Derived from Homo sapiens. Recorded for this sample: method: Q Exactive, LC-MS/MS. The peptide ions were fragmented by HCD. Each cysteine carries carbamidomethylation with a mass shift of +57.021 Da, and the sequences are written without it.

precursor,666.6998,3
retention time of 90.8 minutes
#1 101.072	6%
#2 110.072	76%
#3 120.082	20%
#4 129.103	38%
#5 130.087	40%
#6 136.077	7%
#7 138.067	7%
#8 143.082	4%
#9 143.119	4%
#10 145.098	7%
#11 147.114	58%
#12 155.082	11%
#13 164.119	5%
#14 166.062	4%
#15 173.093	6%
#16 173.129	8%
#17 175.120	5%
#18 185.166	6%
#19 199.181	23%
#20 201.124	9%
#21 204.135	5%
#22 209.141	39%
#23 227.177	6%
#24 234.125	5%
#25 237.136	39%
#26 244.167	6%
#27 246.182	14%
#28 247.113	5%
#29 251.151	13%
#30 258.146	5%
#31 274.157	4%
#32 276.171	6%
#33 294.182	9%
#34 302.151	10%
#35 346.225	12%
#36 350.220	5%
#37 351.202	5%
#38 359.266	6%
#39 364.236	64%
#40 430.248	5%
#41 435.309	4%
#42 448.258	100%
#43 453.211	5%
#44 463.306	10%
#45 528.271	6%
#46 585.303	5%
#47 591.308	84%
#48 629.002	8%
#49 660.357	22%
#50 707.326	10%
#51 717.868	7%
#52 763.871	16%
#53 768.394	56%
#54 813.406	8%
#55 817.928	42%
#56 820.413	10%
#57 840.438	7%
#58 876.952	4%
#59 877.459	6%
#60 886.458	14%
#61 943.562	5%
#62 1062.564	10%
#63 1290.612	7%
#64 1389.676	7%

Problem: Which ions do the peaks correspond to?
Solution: y(16)+++ = 591.308; imm H = 110.072; b(3) = 364.236; y(1) = 147.114; y(14)++ = 768.394; y(15)++ = 817.928; y(1)-NH3 = 130.087; HV internal = 237.136; HV-CO internal = 209.141; y(1)-H2O = 129.103; a(2) = 199.181; y(12)++ = 660.357; y(2) = 246.182; y(16)++ = 886.458; LH internal = 251.151; b(3)-H2O = 346.225; y(9) = 1062.564; b(4) = 463.306; b(15)++ = 820.413; VT internal = 201.124; VT-CO internal = 173.129; y(17)+++ = 629.002; y(13)++ = 717.868; b(2) = 227.177; y(16)-H2O++ = 877.459; y(3) = 359.266; LHV internal = 350.220; TGV internal = 258.146; HVTD internal = 453.211; a(4) = 435.309; b(16)++ = 876.952

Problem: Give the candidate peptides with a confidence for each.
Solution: LLHVTDTGVGMTREELVK [99%]